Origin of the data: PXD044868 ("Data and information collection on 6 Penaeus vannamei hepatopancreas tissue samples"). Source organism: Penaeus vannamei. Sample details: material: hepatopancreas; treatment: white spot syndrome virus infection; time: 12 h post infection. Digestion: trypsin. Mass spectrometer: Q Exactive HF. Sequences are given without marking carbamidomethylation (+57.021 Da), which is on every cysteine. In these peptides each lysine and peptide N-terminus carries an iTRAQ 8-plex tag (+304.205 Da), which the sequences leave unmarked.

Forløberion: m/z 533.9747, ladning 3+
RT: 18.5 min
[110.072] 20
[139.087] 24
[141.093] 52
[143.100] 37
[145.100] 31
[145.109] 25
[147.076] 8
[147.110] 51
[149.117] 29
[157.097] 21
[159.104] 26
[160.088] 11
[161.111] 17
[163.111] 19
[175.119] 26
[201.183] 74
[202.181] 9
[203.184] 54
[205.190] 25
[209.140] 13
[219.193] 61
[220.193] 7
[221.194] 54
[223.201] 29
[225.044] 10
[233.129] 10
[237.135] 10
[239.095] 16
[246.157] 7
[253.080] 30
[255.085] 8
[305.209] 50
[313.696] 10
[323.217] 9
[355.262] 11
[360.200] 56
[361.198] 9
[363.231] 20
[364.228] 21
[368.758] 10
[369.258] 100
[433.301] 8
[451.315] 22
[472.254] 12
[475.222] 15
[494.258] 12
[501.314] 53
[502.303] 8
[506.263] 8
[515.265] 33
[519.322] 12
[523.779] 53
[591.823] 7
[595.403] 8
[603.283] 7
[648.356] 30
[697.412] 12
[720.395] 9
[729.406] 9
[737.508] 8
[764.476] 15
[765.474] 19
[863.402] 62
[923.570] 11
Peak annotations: {"175.12": "y1 +R", "360.20": "y3 +AN", "475.22": "y4 +N(+0.98)", "603.28": "y5 +Q", "863.40": "y7 +PY", "737.51": "b1 +K", "369.26": "b1++"}
Sequences that fit:
1. KPYQN(+0.98)ANR (strong, 95%)
Modified residues: deamidation on N5; Precursor mass error: +2.0 ppm; Explained intensity: 18%; Bond coverage: 5 of 7; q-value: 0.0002; Protein match: Elongation factor 1-gamma (C7M84_022687, A0A3R7NDA8); Organism: Penaeus vannamei; Residues the ladder does not order: P2-Y3, A6-N7